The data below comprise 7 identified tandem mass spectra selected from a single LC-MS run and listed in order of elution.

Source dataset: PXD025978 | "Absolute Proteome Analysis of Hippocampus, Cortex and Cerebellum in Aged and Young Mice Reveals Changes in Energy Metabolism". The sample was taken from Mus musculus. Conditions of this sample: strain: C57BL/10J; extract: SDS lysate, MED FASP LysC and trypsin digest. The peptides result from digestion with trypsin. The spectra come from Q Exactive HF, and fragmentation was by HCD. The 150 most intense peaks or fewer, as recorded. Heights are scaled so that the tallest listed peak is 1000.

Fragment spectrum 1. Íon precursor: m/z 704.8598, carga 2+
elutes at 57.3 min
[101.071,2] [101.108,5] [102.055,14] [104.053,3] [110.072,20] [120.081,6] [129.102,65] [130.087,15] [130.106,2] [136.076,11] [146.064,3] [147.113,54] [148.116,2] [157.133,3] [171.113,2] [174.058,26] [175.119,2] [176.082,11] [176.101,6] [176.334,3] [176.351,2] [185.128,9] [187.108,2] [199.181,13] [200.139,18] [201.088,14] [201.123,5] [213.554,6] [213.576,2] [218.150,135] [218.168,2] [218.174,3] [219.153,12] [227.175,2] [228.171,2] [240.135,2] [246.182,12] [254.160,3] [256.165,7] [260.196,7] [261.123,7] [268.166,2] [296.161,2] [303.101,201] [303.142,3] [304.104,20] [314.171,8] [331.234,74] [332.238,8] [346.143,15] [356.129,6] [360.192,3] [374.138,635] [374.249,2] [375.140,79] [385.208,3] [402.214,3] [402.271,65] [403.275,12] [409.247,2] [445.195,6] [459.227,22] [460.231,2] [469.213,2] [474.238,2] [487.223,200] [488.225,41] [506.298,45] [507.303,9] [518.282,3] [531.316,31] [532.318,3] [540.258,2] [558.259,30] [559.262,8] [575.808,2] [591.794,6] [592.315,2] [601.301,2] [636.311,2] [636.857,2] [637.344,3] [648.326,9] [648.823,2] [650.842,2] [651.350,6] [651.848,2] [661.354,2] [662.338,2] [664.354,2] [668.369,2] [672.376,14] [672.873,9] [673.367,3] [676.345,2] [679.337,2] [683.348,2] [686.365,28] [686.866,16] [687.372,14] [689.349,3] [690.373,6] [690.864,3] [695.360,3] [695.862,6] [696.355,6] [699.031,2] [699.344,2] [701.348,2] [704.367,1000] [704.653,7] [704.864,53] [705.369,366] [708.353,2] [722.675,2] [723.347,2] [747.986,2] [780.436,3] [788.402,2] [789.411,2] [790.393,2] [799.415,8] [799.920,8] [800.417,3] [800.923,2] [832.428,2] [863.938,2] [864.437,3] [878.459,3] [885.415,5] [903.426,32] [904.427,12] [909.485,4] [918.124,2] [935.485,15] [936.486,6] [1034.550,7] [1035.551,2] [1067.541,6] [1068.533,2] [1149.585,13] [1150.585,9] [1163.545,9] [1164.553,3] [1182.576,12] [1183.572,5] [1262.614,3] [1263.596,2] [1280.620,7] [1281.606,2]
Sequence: KMDVGGLSDPYVK - 0.90
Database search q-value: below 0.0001
Measured neutral mass: 1407.705 Da
Order taken from the database: G6-L7
Explained peaks:
ion	m/z
a1+	101.108
imm. M	104.053
y1-H2O+	129.102
y1-NH3+	130.087
y1-H2O+ iso1	130.106
imm. Y	136.076
y1+	147.113
y1+ iso1	148.116
y2-H2O+	228.171
y2+	246.182
y3+	409.247
b4+	474.238
y4+	506.298
y4+ iso1	507.303
precursor-H2O++	695.862
precursor-NH3++	696.355
precursor++	704.864
y6+	708.353
b8+	788.402
y8+	878.459
b9-H2O+	885.415
b9+	903.426
b9+ iso1	904.427
y9+	935.485
y9+ iso1	936.486
y10+	1034.550
y10+ iso1	1035.551
y11+	1149.585
y11+ iso1	1150.585
b11+	1163.545
b11+ iso1	1164.553
b12+	1262.614
y12-NH3+	1263.596
y12+	1280.620

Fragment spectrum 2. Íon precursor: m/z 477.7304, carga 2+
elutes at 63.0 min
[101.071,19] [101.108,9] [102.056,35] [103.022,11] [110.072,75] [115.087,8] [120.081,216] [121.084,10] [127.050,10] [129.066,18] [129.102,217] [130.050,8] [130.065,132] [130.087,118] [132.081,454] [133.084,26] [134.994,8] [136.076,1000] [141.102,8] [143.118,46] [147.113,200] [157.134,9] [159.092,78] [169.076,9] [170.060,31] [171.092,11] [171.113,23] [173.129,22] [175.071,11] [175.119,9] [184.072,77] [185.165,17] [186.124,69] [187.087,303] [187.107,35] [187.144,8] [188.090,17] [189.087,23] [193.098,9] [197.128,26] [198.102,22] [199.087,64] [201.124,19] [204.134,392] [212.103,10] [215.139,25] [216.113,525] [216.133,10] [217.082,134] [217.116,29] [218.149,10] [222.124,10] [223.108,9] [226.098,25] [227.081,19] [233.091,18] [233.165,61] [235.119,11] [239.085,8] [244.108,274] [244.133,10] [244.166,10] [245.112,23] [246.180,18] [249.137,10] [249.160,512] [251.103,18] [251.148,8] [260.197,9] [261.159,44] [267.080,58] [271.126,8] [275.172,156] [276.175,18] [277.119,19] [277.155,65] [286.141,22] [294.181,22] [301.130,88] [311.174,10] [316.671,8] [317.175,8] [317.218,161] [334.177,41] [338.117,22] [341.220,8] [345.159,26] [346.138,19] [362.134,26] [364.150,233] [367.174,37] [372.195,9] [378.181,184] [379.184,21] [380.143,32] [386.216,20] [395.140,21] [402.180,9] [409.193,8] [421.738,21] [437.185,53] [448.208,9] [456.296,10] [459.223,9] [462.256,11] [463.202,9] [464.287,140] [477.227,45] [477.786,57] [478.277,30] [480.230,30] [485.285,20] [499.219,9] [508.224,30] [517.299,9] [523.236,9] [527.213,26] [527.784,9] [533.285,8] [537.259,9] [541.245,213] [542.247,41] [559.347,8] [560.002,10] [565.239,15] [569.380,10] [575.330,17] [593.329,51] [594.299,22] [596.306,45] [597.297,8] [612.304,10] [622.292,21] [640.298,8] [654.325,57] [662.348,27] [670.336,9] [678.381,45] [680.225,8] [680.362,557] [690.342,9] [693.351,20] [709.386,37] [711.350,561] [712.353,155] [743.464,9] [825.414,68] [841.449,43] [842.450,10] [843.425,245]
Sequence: GWGLYCAGK - 0.99
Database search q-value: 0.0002
Protein's organism: Mus musculus
Measured neutral mass: 953.446 Da
Order taken from the database: G1-W2
Explained peaks:
ion	m/z
internal AG-CO	101.071
imm. K	101.108
internal AG	129.066
y1-H2O+	129.102
y1-NH3+	130.087
imm. Y	136.076
internal GL-CO	143.118
y1+	147.113
imm. W	159.092
internal GL	171.113
y2-H2O+	186.124
y2-NH3+	187.107
y2+	204.134
a2+	216.113
a2+ iso1	217.116
b2-H2O+	226.098
internal YC-CO	239.085
b2+	244.108
b2+ iso1	245.112
internal LY-CO	249.160
internal YC	267.080
y5++	271.126
y3+	275.172
y3+ iso1	276.175
internal LY	277.155
b3+	301.130
internal GLY	334.177
internal YCA	338.117
y4+	378.181
y4+ iso1	379.184
internal YCAG	395.140
internal GLYC	437.185
y5+	541.245
y5+ iso1	542.247
y6+	654.325
y7+	711.350
y7+ iso1	712.353

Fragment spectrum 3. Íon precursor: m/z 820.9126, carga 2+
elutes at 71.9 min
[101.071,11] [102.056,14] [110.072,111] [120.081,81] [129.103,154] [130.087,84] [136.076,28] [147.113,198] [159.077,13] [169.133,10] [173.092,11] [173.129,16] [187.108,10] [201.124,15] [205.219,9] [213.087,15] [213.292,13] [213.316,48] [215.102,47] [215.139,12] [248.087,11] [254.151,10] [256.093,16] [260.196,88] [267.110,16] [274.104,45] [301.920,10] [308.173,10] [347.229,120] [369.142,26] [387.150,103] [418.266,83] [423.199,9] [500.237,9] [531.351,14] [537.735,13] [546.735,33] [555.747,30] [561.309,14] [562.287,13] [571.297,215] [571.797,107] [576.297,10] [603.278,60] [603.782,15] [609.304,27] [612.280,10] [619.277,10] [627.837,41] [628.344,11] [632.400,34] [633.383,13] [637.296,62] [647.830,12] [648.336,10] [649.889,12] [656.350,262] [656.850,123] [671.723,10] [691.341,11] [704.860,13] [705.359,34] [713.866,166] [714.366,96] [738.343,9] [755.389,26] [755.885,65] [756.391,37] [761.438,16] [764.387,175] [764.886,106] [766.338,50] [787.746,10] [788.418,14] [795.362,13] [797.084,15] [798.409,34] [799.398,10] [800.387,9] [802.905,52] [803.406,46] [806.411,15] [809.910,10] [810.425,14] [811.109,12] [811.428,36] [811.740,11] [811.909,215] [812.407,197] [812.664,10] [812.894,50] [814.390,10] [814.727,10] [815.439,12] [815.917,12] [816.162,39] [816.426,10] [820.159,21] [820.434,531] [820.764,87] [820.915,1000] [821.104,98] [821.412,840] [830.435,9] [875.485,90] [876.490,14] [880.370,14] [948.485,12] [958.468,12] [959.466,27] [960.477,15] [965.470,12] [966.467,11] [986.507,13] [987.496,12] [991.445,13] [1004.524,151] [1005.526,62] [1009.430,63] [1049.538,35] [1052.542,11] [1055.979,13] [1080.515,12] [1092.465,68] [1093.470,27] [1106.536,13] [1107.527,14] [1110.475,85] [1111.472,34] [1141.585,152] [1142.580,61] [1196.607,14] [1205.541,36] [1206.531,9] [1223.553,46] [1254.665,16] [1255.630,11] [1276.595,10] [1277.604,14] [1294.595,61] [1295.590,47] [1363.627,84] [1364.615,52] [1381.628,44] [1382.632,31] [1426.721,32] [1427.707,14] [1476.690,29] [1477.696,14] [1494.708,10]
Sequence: [Acetyl]-ATDGLHENETLASLK - 0.99
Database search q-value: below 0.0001
Protein's organism: Mus musculus
Measured neutral mass: 1639.811 Da
Order taken from the database: none
Explained peaks:
ion	m/z
imm. E	102.056
imm. H	110.072
y1-H2O+	129.103
y1-NH3+	130.087
y1+	147.113
internal AS	159.077
internal SL-CO	173.129
a2+	187.108
internal SL	201.124
b2+	215.102
internal TL	215.139
internal TDG-H2O	256.093
y2+	260.196
internal HE	267.110
internal TDG	274.104
internal GLH	308.173
y3+	347.229
b4-H2O+	369.142
b4+	387.150
y4+	418.266
internal DGLH	423.199
b5+	500.237
y5+	531.351
b10-H2O++	546.735
b10++	555.747
y10-H2O++	562.287
y10++	571.297
y10++ iso1	571.797
b11-H2O++	603.278
b11-H2O++ iso1	603.782
a6+	609.304
b11++	612.280
b6-H2O+	619.277
y11++	627.837
y11++ iso1	628.344
y6+	632.400
b6+	637.296
y12-NH3++	647.830
y12-NH3++ iso1	648.336
y12++	656.350
y12++ iso1	656.850
y13-H2O++	704.860
y13-NH3++	705.359
y13++	713.866
y13++ iso1	714.366
a7+	738.343
y14-H2O++	755.389
y7+	761.438
y14++	764.387
y14++ iso1	764.886
b7+	766.338
precursor-H2O++	811.909
precursor-H2O++ iso1	812.407
precursor++	820.915
precursor++ iso1	821.412
y8+	875.485
y8+ iso1	876.490
b8+	880.370
y9-H2O+	986.507
y9-NH3+	987.496
y9+	1004.524
y9+ iso1	1005.526
b9+	1009.430
b10-H2O+	1092.465
b10-H2O+ iso1	1093.470
b10+	1110.475
b10+ iso1	1111.472
y10+	1141.585
y10+ iso1	1142.580
b11-H2O+	1205.541
b11+	1223.553
y11+	1254.665
b12-H2O+	1276.595
b12-H2O+ iso1	1277.604
b12+	1294.595
b12+ iso1	1295.590
b13-H2O+	1363.627
b13+	1381.628
b13+ iso1	1382.632
y13+	1426.721
b14-H2O+	1476.690
b14-H2O+ iso1	1477.696
b14+	1494.708

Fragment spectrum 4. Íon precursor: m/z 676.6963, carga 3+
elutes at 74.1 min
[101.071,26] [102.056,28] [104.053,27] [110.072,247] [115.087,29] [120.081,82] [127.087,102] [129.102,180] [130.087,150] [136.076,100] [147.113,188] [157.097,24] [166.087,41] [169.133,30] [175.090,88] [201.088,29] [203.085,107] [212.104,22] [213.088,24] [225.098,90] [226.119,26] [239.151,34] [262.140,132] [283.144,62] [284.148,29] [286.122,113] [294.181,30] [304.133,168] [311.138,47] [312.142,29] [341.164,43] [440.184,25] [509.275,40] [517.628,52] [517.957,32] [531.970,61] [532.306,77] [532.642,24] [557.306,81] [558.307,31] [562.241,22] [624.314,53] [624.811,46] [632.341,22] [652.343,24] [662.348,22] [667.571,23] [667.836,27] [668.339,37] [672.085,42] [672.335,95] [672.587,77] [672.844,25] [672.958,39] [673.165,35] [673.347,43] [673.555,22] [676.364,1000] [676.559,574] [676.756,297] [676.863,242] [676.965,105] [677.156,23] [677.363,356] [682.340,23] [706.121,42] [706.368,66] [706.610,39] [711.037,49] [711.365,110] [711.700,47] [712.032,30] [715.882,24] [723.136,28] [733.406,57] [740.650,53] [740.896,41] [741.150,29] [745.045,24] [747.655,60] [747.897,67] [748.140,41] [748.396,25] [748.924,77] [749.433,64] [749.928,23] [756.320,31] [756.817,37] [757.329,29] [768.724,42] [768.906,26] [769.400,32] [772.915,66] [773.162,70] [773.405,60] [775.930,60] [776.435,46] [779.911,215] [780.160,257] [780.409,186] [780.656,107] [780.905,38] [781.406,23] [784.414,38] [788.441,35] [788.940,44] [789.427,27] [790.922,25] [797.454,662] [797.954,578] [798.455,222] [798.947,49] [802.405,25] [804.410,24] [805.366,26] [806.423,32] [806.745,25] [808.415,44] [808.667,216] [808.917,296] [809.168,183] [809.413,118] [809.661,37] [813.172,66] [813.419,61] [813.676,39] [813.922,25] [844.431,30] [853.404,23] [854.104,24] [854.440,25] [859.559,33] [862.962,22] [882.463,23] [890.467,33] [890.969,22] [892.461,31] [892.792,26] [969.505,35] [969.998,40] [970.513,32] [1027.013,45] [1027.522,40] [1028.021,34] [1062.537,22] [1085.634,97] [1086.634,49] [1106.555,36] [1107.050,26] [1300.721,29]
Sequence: AMTMPPVSQPEGSIVLRSK - 0.90
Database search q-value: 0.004
Protein's organism: Mus musculus
Measured neutral mass: 2027.067 Da
Order taken from the database: A1-M2, P6-V7, S8-Q9, P10-S18
Explained peaks:
ion	m/z
imm. Q	101.071
imm. E	102.056
imm. M	104.053
y1-H2O+	129.102
y1-NH3+	130.087
y1+	147.113
a2+	175.090
b2+	203.085
b3-H2O+	286.122
internal PPV	294.181
b3+	304.133
internal PPVSQ	509.275
y14++	748.924
y15-H2O++	788.441
y15-NH3++	788.940
y15++	797.454
y15++ iso1	797.954
y15++ iso2	798.455
y10+	1085.634
y10+ iso1	1086.634
y12+	1300.721

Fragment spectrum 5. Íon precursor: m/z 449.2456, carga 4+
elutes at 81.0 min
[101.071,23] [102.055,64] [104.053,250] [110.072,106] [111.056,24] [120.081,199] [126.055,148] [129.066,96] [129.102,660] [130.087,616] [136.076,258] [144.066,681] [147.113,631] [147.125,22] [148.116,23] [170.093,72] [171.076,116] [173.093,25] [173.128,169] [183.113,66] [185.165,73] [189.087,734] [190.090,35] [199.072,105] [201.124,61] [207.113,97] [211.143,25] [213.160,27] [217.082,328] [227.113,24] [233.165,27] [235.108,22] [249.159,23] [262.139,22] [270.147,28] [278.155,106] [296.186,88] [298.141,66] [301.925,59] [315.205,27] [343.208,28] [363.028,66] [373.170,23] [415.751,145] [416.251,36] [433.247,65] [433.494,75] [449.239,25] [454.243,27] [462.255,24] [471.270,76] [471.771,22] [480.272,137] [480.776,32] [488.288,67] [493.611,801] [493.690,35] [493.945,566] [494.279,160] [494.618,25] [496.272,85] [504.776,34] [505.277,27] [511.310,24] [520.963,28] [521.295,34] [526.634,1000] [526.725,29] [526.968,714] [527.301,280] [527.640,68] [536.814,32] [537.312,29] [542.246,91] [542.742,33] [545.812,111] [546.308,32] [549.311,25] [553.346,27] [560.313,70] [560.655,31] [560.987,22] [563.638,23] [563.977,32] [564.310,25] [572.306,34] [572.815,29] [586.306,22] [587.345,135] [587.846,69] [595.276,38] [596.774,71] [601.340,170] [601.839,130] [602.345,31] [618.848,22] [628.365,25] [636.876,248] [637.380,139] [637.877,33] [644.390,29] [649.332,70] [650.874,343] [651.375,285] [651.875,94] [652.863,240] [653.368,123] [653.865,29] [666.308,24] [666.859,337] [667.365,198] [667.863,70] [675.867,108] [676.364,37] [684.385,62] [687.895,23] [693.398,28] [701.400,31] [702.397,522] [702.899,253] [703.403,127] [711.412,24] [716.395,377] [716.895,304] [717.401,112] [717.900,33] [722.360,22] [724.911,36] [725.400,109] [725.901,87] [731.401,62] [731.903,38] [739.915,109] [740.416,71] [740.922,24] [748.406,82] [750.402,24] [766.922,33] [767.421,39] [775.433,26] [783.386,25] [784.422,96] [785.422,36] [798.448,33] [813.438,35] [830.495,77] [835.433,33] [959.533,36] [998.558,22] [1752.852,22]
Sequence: DTVSRYLESVRPLMK - 0.99
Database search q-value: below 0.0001
Protein's organism: Mus musculus
Measured neutral mass: 1792.953 Da
Order taken from the database: S4-Y6, S9-V10, P12-L13
Explained peaks:
ion	m/z
imm. E	102.055
imm. M	104.053
y1-H2O+	129.102
y1-NH3+	130.087
imm. Y	136.076
y1+	147.113
y1+ iso1	148.116
internal TV-CO	173.128
internal TV-H2O	183.113
a2+	189.087
a2+ iso1	190.090
b2-H2O+	199.072
internal TV	201.124
internal PL	211.143
b2+	217.082
y2+	278.155
b3-H2O+	298.141
internal VSR	343.208
y7++	415.751
y7++ iso1	416.251
y4-NH3+	471.270
y8++	480.272
y8++ iso1	480.776
y4+	488.288
y12+++	493.611
y12+++ iso1	493.945
y12+++ iso2	494.279
y13+++	526.634
y13+++ iso1	526.968
y13+++ iso2	527.301
y13+++ iso3	527.640
y9++	536.814
y9++ iso1	537.312
y14+++	560.313
y5+	644.390
y12-NH3++	731.401
y12-NH3++ iso1	731.903
y12++	739.915
y12++ iso1	740.416
y12++ iso2	740.922
b13-NH3++	750.402
y7+	830.495
b7+	835.433
y8+	959.533

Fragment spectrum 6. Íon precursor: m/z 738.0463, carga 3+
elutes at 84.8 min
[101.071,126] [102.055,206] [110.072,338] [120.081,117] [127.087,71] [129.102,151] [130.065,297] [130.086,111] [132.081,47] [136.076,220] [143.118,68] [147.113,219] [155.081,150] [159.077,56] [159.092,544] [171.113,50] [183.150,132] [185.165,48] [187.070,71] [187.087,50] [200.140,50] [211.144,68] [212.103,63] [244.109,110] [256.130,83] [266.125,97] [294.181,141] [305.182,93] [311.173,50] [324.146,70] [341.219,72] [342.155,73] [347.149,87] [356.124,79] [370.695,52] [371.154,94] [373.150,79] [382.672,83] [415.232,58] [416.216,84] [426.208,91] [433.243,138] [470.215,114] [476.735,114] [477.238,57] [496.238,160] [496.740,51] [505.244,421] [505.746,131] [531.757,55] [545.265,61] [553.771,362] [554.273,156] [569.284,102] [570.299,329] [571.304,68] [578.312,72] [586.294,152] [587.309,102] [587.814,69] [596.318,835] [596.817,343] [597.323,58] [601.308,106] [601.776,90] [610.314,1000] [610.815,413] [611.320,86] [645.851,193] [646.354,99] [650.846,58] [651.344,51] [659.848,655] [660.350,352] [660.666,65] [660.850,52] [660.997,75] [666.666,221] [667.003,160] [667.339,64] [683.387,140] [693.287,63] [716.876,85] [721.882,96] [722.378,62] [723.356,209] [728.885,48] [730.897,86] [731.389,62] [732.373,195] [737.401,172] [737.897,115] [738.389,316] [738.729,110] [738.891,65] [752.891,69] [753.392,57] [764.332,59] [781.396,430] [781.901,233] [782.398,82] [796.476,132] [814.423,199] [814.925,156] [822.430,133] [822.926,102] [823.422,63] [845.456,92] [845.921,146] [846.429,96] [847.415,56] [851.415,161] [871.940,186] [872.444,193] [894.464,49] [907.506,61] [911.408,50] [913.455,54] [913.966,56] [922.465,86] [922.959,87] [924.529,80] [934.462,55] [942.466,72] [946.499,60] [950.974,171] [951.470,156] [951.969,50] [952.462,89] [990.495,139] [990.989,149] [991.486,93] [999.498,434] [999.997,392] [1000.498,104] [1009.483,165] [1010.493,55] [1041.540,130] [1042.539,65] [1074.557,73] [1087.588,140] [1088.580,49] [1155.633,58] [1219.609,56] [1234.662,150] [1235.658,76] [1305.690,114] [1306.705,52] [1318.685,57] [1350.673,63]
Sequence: GFHQVPFASTVFIERSDFK - 0.90
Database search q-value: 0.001
Protein's organism: Mus musculus
Measured neutral mass: 2211.117 Da
Order taken from the database: G1-H3, P6-V11, E14-R15, S16-D17
Explained peaks:
ion	m/z
imm. Q	101.071
imm. E	102.055
imm. H	110.072
imm. F	120.081
y1-H2O+	129.102
y1-NH3+	130.086
y1+	147.113
b2-H2O+	187.087
y2+	294.181
b3-H2O+	324.146
b3+	342.155
b4+	470.215
y4+	496.238
b5+	569.284
b11++	586.294
precursor-NH3+++	732.373
y6+	781.396
y6+ iso1	782.398
y14++	822.430
y14++ iso1	822.926
y14++ iso2	823.422
y7+	894.464
b17-H2O++	950.974
b17-H2O++ iso1	951.470
b17-H2O++ iso2	951.969
y8+	1041.540
y8+ iso1	1042.539
b12+	1318.685

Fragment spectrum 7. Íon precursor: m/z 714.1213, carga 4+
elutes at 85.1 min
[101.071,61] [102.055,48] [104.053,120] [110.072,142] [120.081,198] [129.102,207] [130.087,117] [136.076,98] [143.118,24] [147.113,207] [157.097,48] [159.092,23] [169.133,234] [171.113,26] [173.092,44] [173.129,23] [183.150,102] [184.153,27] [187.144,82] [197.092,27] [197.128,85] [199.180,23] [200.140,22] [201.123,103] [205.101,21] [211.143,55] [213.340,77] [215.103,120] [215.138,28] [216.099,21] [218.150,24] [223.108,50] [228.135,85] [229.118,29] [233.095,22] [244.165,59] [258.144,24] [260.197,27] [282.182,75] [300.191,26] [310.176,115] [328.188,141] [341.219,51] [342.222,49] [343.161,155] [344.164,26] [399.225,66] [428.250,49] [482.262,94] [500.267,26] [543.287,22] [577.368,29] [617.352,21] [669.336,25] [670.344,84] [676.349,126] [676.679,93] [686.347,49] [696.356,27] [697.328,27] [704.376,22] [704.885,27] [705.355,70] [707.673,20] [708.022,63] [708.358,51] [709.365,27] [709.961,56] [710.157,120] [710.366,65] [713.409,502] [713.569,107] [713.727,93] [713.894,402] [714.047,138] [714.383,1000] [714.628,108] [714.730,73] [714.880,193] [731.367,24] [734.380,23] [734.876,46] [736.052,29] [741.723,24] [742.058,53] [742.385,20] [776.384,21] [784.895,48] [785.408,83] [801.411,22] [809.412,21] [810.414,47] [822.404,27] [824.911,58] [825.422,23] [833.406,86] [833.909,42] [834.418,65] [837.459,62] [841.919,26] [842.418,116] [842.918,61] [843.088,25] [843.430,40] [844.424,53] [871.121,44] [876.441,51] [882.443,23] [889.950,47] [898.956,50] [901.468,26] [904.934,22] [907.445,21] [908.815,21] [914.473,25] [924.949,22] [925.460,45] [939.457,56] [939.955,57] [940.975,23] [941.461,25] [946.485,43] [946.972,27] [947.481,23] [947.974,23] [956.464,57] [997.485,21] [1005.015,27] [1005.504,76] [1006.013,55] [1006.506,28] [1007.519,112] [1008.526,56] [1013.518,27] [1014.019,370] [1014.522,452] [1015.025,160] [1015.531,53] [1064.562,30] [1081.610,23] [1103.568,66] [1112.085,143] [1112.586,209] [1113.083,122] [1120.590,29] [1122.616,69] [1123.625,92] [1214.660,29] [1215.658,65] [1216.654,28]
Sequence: [Acetyl]-ATIATMPVPETRANHTIYINNLNEK - 0.90
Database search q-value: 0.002
Protein's organism: Mus musculus
Measured neutral mass: 2852.456 Da
Order taken from the database: A1-T2, P7-V8, P9-T16, N20-E24
Explained peaks:
ion	m/z
imm. E	102.055
imm. M	104.053
imm. H	110.072
y1-H2O+	129.102
y1-NH3+	130.087
imm. Y	136.076
y1+	147.113
b2-H2O+	197.092
b2+	215.103
y2-H2O+	258.144
a3+	300.191
b3-H2O+	310.176
b3+	328.188
b4+	399.225
b5-H2O+	482.262
b5+	500.267
internal PETRAN	669.336
y17+++	676.349
y17+++ iso1	676.679
y6+	731.367
y19+++	741.723
y19+++ iso1	742.058
y20+++	785.408
b8-H2O+	809.412
y17-H2O++	1005.015
b18++	1005.504
b18++ iso1	1006.013
b18++ iso2	1006.506
y8+	1007.519
y8+ iso1	1008.526
y17++	1014.019
y17++ iso1	1014.522
y17++ iso2	1015.025
y17++ iso3	1015.531
y9-NH3+	1103.568
y19++	1112.085
y19++ iso1	1112.586
y19++ iso2	1113.083
y9+	1120.590